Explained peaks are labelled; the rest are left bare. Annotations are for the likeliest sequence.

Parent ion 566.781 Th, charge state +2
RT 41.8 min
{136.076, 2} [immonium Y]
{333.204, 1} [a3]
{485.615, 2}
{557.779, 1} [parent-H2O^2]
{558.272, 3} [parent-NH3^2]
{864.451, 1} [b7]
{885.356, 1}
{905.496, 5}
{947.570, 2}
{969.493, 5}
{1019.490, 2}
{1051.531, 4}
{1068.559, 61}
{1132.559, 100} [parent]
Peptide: RGFM(+15.99)VTRSY
Reliability: 60%
Other candidates: other - 40%
Neutral mass: 1131.547 Da

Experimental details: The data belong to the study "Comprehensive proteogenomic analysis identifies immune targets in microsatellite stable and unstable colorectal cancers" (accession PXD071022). Sample organism: Homo sapiens. These peptides were analyzed without prior protease digestion. Spectra from Orbitrap Ascend.